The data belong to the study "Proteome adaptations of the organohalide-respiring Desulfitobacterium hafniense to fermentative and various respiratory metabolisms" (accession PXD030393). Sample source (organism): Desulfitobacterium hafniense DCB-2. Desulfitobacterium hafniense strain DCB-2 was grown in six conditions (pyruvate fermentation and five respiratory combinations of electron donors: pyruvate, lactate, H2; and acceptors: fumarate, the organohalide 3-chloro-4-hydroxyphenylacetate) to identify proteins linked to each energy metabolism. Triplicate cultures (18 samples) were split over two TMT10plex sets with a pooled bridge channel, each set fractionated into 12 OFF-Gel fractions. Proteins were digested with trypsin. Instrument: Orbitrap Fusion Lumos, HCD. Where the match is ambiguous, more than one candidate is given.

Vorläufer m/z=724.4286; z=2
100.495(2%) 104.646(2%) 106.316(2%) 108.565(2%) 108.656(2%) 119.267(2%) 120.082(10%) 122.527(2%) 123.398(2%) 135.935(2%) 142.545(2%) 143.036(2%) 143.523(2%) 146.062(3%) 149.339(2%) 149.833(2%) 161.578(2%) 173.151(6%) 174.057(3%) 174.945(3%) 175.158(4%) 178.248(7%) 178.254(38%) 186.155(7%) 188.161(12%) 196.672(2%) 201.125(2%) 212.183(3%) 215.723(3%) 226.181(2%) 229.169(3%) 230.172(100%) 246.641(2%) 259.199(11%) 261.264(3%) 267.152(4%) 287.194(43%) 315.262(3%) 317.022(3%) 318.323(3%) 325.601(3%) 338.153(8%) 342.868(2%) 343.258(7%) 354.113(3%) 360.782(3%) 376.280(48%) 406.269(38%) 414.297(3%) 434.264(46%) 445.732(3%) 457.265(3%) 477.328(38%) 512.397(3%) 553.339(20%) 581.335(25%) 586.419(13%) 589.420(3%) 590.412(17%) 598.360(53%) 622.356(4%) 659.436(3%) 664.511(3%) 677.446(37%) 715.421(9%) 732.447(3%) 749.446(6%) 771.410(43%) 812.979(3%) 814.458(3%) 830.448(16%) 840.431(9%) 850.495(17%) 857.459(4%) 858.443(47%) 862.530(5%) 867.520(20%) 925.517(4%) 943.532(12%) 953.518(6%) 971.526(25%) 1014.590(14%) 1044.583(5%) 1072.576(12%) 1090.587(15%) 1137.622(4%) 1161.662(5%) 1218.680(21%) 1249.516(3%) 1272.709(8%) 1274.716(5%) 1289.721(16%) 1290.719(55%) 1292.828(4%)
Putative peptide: [TMT6plex]-GFFW[Trp->Kynurenin]SLTK[TMT6plex]
Conf.: 90%
Modified residues: a TMT 6/10/11-plex tag on the N-terminus, oxidation to kynurenine on W4 and a TMT 6/10/11-plex tag on K8; Precursor mass error: +10.3 ppm; Matched intensity: 63%; From protein: Cell division protein SepF (sepF, Q24TG6); Protein positions: 144-151; Observed mass: 1446.843 Da; Stretches of unproven order: none
Annotated peaks: 230.172 is whole tag, 376.280 is y(1), 858.443 is b(5), 434.264 is b(2), 771.410 is b(4), 287.194 is b(1), 406.269 is a(2), 477.328 is y(2), 677.446 is y(4), 581.335 is b(3), 971.526 is b(6), 553.339 is a(3), 867.520 is y(5), 850.495 is y(5)-NH3, 590.412 is y(3), 830.448 is a(5), 1014.590 is y(6), 1072.576 is b(7), 943.532 is a(6), 259.199 is a(1), 120.082 is imm F, 840.431 is b(5)-H2O, 715.421 is precursor-H2O++, 338.153 is internal-FW[Trp->Kynurenin], 953.518 is b(6)-H2O, 1161.662 is y(7), 1044.583 is a(7), 659.436 is y(4)-H2O, 201.125 is internal-SL